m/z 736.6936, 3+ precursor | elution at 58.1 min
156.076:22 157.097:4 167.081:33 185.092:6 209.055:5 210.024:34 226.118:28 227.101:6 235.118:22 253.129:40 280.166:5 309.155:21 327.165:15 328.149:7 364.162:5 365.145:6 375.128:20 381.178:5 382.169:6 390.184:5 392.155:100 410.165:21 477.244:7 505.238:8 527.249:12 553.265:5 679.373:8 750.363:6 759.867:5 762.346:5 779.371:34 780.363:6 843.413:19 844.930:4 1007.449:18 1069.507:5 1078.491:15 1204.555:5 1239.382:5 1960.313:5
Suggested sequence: (-17.03)-QNPSLPAPQTLAGGNPETAQPH
Posterior probability: 0.90
Cleavages seen: 7 of 21 | Source protein: Rho GTPase-activating protein 17 (ARHGAP17, Q68EM7) | Position in protein: 769-790 | Species: Homo sapiens | Precursor neutral mass: 2207.059 Da | Order not fixed by the main ion series: Q1-S4, P6-L11, G13-N15, P16-Q20
Ion assignments: 156.076 is y1, 157.097 is int. PS-CO, 167.081 is int. PS-H2O, 185.092 is int. PS, 209.055 is b2-NH3, 226.118 is int. PQ, 227.101 is int. PE, 235.118 is y2-H2O, 253.129 is y2, 309.155 is int. PQT-H2O, 327.165 is int. PQT, 328.149 is int. PET, 364.162 is y3-NH3, 381.178 is y7-H2O^2, 382.169 is a4, 390.184 is y7^2, 392.155 is b4-H2O, 410.165 is b4, 505.238 is b5-H2O, 750.363 is y15-H2O^2, 762.346 is y7-NH3, 779.371 is y7, 843.413 is y17^2, 1007.449 is y10, 1078.491 is y11

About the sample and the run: The sample analysed here came from Homo sapiens. Proteogenomic study of the HEK-293 human cell line that searched shotgun proteome data against a customised database built from exome data to find coding genomic variants at the proteome level. The runs are HEK-293 lysate digests, mostly a fractionated series with repeat injections, plus a few unfractionated runs. Conditions of this sample: strain: HEK-293; material: cells; method: Q Exactive shotgun LC-MS/MS. The method of fragmentation was HCD.